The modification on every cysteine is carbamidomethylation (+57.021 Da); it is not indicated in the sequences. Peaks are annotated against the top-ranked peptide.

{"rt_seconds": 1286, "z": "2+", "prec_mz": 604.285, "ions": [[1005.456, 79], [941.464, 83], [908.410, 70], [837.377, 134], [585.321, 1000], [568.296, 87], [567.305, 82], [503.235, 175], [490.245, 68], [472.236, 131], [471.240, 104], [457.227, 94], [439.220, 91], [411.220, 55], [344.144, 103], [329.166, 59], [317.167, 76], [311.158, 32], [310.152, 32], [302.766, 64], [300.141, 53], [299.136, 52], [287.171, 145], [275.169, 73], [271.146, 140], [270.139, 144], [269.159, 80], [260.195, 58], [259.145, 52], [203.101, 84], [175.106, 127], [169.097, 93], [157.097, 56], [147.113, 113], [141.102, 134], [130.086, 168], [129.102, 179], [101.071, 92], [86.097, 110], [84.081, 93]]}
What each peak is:
  84.081 imm(K-17)
  86.097 imm(L/I)
  129.102 y1-18
  130.086 y1-17
  147.113 y1
  175.106 a2
  203.101 b2
  472.236 y4-17
  503.235 y9(2+)
  837.377 y7
  908.410 y8
  941.464 y9-64
  1005.456 y9
Top candidate: TTPANSM(ox)DLNK 0.90
Modifications: oxidation on M7; Formula: C48H82N14O20S; Calculated mass: 1206.5551 Da; Intensity explained: 33%; Cleavages seen: 4 of 10; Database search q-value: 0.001; Organism: Drosophila melanogaster; Stretches of unproven order: N5-N10

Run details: The origin of the sample is Drosophila melanogaster. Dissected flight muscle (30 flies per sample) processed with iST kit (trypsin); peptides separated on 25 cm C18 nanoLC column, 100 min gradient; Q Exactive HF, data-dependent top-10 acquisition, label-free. Sample details: material: flight muscle. Cleaved with trypsin. Measured on Q Exactive HF (HCD).